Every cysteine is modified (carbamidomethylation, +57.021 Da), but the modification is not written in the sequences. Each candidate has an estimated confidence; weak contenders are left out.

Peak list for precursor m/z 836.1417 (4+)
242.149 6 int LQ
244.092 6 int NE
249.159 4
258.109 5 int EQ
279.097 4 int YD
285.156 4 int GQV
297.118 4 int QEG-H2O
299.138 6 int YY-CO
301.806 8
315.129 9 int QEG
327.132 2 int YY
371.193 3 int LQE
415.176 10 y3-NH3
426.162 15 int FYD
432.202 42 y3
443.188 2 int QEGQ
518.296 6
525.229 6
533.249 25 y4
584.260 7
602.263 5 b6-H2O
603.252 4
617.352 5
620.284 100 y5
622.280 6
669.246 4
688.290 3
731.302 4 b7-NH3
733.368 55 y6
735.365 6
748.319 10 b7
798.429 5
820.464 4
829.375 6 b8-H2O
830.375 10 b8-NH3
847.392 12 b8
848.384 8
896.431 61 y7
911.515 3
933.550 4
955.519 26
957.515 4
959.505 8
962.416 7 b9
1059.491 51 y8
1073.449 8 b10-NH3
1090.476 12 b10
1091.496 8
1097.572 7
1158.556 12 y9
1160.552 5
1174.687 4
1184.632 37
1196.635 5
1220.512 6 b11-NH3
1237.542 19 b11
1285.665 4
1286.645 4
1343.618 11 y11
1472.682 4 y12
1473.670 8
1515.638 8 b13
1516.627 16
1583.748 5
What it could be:
1. ATGFNEQVDQFYDLLQEGQVYYISTPCR (99%)
Modified residues: only the fixed ones
Formula: C149H217N37O49S
Calculated mass: 3340.5347 Da
Error: +0.9 ppm
Explained intensity: 71%
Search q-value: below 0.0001
Protein match: Replication protein A subunit (SMACR_03113, A0A8S9A2D6)
Position in protein: 225-252
Observed mass: 3340.538 Da

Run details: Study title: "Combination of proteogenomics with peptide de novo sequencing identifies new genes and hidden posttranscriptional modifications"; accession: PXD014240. This sample is of Sordaria macrospora origin. Experimental condition: strain: R19027 (wild type); genotype: wild type; genome: PRJNA391581; material: mycelium; time: 7 days; medium: BMM liquid medium; method: trypsin digestion, pH 8. Proteins were cut into peptides with trypsin.